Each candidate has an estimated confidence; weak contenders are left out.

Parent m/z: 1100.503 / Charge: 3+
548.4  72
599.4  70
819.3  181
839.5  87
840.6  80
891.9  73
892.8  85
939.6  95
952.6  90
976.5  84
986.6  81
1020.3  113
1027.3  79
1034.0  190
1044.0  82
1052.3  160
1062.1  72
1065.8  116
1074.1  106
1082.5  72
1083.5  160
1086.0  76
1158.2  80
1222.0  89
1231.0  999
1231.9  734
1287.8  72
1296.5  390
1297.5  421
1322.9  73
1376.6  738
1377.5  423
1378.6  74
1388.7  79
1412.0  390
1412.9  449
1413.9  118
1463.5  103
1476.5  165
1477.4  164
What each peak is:
548.4  b5
839.5  b7
939.6  y10
952.6  y18(2+)
1034.0  y28(3+)
1231.0  y23(2+)
1287.8  y24-18(2+)
1296.5  y24(2+)
1376.6  y25(2+)
1412.0  y26(2+)
1476.5  y27(2+)
Matches:
  EAFEAC(cam)MPIFSLMGENIQYQ(deam)GPAGSGQHTK (low)
  EAFEAC(cam)MPIFSLMGENIQYQGPAGSGQ(deam)HTK (very low)

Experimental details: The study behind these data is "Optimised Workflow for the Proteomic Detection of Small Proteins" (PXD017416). Sampled organism(s): Bacillus subtilis subsp. subtilis str. 168. Sample conditions: strain: 168 trp+; material: cells (intracellular proteins); extract: Lys-C digest; method: LTQ Orbitrap Elite, CID. Dissociation method: CID. Fragment tolerance: 0.5 m/z.